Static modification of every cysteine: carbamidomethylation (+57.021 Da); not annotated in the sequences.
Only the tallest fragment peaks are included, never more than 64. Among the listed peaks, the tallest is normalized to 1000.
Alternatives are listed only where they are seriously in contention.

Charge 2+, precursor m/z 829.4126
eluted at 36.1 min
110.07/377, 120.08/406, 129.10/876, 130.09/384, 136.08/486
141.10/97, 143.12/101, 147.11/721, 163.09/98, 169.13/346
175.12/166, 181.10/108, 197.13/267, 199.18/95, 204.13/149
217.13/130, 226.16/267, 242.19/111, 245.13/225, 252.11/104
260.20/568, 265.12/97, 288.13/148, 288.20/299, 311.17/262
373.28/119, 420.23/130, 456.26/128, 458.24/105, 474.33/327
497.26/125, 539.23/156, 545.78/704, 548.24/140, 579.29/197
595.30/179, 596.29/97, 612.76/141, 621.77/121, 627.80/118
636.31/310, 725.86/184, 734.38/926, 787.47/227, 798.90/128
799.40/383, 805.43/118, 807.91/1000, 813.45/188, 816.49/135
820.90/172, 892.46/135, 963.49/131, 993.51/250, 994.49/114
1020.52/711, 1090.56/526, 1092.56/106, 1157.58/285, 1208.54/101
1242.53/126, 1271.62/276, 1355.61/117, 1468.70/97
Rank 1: [Carbamyl]-FPVNHGASSEDTLLK (high)
Modified residues: carbamylation on the N-terminus
Precursor error: -0.1 ppm
Bonds covered: 12 of 14
Protein match: Ubiquitin carboxyl-terminal hydrolase isozyme L1 (UCHL1, P09936)
Organism: Homo sapiens
Matched peaks: {"Imm-H": 110.07, "Imm-F": 120.08, "y1-H2O": 129.10, "y1-NH3": 130.09, "y1": 147.11, "a1": 163.09, "internal PV-CO": 169.13, "internal PV": 197.13, "y2-H2O": 242.19, "internal NH": 252.11, "y2": 260.20, "b2": 288.13, "internal PVN": 311.17, "y3": 373.28, "y4": 474.33, "y11++": 579.29, "y12-NH3++": 627.80, "y12++": 636.31, "y14-NH3++": 725.86, "y14++": 734.38, "y7": 805.43, "prec-NH3++": 820.90, "y8": 892.46, "y9": 963.49, "y10": 1020.52, "y11": 1157.58, "y12": 1271.62}

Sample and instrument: organism=Homo sapiens. Recorded for this sample: run type: fraction series; strain: HCCLM3; material: cells; health: hepatocellular carcinoma; method: Q Exactive, data-dependent LC-MS/MS. Fragmentation was carried out by HCD.